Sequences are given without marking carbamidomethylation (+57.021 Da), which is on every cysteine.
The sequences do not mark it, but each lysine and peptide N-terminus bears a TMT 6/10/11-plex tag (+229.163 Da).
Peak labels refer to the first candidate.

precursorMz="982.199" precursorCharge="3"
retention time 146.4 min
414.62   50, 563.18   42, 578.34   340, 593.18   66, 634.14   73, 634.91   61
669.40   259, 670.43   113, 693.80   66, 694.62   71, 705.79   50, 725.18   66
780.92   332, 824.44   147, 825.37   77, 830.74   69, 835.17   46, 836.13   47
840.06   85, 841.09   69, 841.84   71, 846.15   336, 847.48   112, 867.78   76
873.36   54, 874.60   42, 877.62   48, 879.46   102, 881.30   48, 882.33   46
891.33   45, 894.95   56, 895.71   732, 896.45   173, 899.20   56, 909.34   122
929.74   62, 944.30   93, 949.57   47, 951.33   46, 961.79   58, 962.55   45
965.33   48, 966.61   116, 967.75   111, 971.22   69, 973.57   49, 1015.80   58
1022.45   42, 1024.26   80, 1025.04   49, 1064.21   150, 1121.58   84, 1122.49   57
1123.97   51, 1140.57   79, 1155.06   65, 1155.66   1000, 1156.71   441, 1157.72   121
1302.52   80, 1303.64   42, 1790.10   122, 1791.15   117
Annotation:
- 563.18: y4
- 578.34: y10++
- 634.14: y5
- 669.40: b5
- 670.43: b5 isotope
- 780.92: b15++
- 846.15: b16++ or y7
- 879.46: b7
- 895.71: b17++
- 944.30: b18++ or y8-NH3
- 966.61: b8
- 1155.66: y10
- 1156.71: y10 isotope
- 1302.52: b12
- 1303.64: b12 isotope
- 1790.10: b17
- 1791.15: b17 isotope
Hits:
1. ALLAAPLSPPAASGIMVPPDPDAPQYR | 90%
Modified residues: only the fixed ones
Matched intensity: 57%
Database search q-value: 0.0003
Measured neutral mass: 2943.575 Da
Residues whose order the peaks leave open: A1-A5, P6-L7, P9-A12, S13-I15, M16-V17, P18-D22, P24-R27

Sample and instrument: This sample is of Paratrimastix pyriformis origin. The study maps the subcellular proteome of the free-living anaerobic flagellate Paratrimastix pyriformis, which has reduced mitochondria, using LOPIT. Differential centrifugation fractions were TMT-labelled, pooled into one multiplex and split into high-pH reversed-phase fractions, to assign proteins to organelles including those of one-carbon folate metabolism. Sample details: material: cells; tmt channels: differential centrifugation subcellular fractions (LOPIT). The protein sample was treated with trypsin for digestion. Acquisition details: instrument Orbitrap Fusion, fragmentation CID. Fragment m/z values are accurate only to about 0.5.